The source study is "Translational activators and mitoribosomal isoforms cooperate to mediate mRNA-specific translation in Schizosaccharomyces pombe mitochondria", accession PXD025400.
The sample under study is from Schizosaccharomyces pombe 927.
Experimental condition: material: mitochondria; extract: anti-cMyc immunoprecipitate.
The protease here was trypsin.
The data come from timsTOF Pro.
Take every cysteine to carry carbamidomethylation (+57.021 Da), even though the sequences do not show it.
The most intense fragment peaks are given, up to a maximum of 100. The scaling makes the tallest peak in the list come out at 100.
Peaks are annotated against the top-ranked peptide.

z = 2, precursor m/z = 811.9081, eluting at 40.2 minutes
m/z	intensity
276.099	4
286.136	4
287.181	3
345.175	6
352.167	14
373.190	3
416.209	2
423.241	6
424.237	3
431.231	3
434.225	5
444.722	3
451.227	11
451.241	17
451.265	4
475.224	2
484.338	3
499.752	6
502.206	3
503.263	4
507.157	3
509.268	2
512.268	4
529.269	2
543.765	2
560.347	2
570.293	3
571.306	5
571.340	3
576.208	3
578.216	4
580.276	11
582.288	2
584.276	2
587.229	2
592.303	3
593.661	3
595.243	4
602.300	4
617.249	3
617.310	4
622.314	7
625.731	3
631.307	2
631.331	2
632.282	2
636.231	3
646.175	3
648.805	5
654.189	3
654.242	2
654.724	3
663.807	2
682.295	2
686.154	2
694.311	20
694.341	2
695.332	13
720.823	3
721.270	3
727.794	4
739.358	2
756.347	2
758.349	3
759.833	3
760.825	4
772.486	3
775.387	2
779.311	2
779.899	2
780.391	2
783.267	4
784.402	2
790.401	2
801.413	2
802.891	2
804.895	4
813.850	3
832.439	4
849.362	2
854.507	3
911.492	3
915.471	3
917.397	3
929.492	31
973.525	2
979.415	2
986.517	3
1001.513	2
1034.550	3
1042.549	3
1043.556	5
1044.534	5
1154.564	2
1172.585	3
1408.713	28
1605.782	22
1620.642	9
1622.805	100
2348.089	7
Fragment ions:
y4+: 434.225
y6+: 622.314
y8+: 832.439
y9+: 929.492
y10+: 1043.556
y11+: 1172.585
y13+: 1408.713
b3+: 352.167
b4+: 451.227
b5+: 580.276
b6+: 694.311
b8++: 444.722
b9+: 1001.513
y4-H2O+: 416.209
y9-H2O+: 911.492
y11-H2O+: 1154.564
b13-H2O++: 694.341
a4+: 423.241
prec-H2O++: 802.891
prec+: 1622.805
What it could be: {"VDHVENPPLSTESAK": "99%"}
Mods: none | Chemical formula: C69H111N19O26 | Precursor mass error: +4.2 ppm | Bonds covered: 9 of 14 | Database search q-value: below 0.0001 | From protein: Serine palmitoyltransferase 2 (lcb2, Q09925) | Species: Schizosaccharomyces pombe | Measured neutral mass: 1621.802 Da | Order taken from the database: V1-D2, S10-T11, E12-K15